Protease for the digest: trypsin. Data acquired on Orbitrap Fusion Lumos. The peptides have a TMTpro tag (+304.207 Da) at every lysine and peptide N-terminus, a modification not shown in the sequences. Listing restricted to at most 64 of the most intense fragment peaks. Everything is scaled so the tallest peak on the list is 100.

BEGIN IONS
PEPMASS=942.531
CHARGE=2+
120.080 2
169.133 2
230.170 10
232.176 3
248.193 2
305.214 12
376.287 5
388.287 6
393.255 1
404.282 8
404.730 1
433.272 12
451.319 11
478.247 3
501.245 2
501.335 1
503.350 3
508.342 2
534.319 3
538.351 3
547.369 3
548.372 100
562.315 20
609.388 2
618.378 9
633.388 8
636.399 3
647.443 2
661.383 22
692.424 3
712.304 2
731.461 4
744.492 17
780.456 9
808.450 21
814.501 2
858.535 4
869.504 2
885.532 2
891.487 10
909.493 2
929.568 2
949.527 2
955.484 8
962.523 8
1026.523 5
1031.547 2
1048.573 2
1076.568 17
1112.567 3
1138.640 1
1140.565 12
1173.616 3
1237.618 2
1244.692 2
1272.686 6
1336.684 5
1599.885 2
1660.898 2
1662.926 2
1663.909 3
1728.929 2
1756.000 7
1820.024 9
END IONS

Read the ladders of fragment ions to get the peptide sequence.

The precursor at m/z 942.531, charge 2+, has a neutral mass of 1883.047 Da.

In the y series, reading runs from the C-terminus and begins at water plus a proton (19.018):
y1 451.319: +432.301 = K(+304.21)
y2 548.372: +97.053 = P
y3 647.443: +99.071 = V
y4 744.492: +97.049 = P
y5 858.535: +114.043 = N
y6 929.568: +71.033 = A
From the final y ion to the full peptide (MH+): 954.49 = a stretch that the mass alone does not identify

b series, N-terminal residue first, counted from a proton (1.007):
b1 433.272: +432.265 = Q with the terminal +304.21
b2 562.315: +129.043 = E
b3 661.383: +99.068 = V
b4 808.450: +147.067 = F
b5 955.484: +147.034 = M(+15.99)
b6 1026.523: +71.039 = A
b7 1140.565: +114.042 = N
b8 1237.618: +97.053 = P
b9 1336.684: +99.066 = V
Going from the last b ion to the whole peptide (MH+ minus water): 529.36 = a gap that could be K(+304.21) + P

Answer: the peptide is QEVFM[+15.9949]ANPVPK, with calculated mass 1883.047 Da.

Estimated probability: 99%
Ion assignments: imm F 120.080; intact tag 305.214; b1 433.272; y1 451.319; a2 534.319; y2 548.372; b2 562.315; a3 633.388; y3 647.443; b3 661.383; y4 744.492; a4 780.456; b4 808.450; y5 858.535; b5-CH4SO 891.487; y6 929.568; b5 955.484; b6-CH4SO 962.523; b6 1026.523; b7-CH4SO 1076.568; a7 1112.567; b7 1140.565; b8-CH4SO 1173.616; b8 1237.618; b9-CH4SO 1272.686; b9 1336.684